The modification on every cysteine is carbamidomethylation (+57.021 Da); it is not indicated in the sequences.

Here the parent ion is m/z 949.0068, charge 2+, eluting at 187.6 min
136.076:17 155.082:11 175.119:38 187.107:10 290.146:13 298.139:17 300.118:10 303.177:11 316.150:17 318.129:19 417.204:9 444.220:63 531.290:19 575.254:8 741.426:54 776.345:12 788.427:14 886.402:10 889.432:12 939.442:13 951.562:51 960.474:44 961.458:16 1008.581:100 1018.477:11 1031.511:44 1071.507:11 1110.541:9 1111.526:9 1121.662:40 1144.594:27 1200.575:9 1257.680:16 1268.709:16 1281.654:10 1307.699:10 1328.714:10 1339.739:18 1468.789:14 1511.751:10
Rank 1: VSEIEAM[Oxidation]LGPLPLEVQR 99%
Chemical formula: C83H141N21O27S | Precursor mass error: -1.9 ppm | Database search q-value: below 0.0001
Interpreted peaks: 175.119 -> y1, 303.177 -> y2, 531.290 -> y4, 741.426 -> y6, 951.562 -> y8, 1008.581 -> y9, 1121.662 -> y10, 1268.709 -> y11, 1339.739 -> y12, 1468.789 -> y13, 187.107 -> b2, 316.150 -> b3, 776.345 -> b7, 889.432 -> b8, 298.139 -> b3-18, 155.082 -> int(GP)

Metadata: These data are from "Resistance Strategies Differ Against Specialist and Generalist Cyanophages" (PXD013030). Recorded for this sample: organism: Synechococcus; treatment: uninfected. The protein sample was treated with trypsin for digestion. Acquisition: HCD on Q Exactive.